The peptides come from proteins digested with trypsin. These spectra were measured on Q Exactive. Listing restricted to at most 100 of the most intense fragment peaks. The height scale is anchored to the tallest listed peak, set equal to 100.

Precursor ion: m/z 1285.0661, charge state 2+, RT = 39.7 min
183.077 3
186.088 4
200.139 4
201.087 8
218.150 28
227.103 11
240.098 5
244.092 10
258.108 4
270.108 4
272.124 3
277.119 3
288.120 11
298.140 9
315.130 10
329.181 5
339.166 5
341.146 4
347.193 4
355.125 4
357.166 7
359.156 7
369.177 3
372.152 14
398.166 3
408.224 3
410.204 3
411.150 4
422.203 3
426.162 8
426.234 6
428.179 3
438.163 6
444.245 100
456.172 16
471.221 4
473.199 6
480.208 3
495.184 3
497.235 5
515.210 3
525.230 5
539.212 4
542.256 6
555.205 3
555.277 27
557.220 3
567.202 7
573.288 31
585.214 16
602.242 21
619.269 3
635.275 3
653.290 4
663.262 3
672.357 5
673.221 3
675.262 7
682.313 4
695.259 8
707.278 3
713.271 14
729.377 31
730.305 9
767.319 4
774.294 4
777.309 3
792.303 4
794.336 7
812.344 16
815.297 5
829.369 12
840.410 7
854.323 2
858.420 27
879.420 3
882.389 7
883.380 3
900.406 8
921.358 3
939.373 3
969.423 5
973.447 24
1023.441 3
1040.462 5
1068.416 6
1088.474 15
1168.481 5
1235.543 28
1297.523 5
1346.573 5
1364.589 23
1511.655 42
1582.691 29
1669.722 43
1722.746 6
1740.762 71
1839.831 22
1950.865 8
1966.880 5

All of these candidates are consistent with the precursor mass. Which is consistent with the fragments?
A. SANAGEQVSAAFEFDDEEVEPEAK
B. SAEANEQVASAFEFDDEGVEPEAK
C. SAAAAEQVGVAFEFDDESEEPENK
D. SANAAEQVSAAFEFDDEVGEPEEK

The peptide is SAEANEQVASAFEFDDEGVEPEAK (B). Series b and y, matched ions: 5 for A, 23 for B, 0 for C and 0 for D.

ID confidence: 0.99
Fragment annotation: 218.150 y2, 347.193 y3, 444.245 y4, 573.288 y5, 672.357 y6, 729.377 y7, 858.420 y8, 973.447 y9, 1088.474 y10, 1235.543 y11, 1364.589 y12, 1511.655 y13, 1582.691 y14, 1669.722 y15, 1740.762 y16, 1839.831 y17, 288.120 b3, 359.156 b4, 473.199 b5, 602.242 b6, 730.305 b7, 829.369 b8, 900.406 b9, 200.139 y2-H2O, 329.181 y3-H2O, 426.234 y4-H2O, 555.277 y5-H2O, 840.410 y8-H2O, 1346.573 y12-H2O, 1722.746 y16-H2O, 1950.865 y18-NH3, 270.108 b3-H2O, 341.146 b4-H2O, 456.172 b5-NH3, 585.214 b6-NH3, 713.271 b7-NH3, 812.344 b8-NH3, 882.389 b9-H2O, 883.380 b9-NH3, 969.423 b10-H2O, 1040.462 b11-H2O, 183.077 internal AE-H2O, 186.088 internal AN, 201.087 internal AE, 227.103 internal EP, 240.098 internal EQ-H2O, 244.092 internal NE, 258.108 internal EQ, 272.124 internal AEA, 277.119 internal FE, 298.140 internal PEA, 315.130 internal EAN, 372.152 internal NEQ, 471.221 internal NEQV, 539.212 internal FEFD